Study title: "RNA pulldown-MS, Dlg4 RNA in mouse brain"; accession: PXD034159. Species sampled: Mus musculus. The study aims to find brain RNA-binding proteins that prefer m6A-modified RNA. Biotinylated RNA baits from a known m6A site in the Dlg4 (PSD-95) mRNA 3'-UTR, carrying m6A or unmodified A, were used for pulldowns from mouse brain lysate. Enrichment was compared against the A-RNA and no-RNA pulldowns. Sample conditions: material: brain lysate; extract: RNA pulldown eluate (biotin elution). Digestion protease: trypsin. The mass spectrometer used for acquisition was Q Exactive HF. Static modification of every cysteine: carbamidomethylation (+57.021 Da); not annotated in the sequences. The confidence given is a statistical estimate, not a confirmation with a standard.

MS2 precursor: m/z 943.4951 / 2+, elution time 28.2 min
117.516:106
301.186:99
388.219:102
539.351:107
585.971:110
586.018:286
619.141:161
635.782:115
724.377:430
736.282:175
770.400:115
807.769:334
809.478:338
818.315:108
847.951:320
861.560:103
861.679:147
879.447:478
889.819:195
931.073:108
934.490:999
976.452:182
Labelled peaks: 301.186 y3 +GPK, 388.219 y4 +S, 976.452 y9, 879.447 y17++, 539.351 b5, 934.490 p-H2O++
Candidates:
#1 KPLSLAGDKETETQSGPK [90%]
Modifications: none | Chemical formula: C80H136N22O30 | Monoisotopic mass: 1884.9793 Da | Matched intensity: 38% | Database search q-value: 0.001 | Protein: tRNA 2'-phosphotransferase 1 (Trpt1, Q8K3A2) | Organism: Mus musculus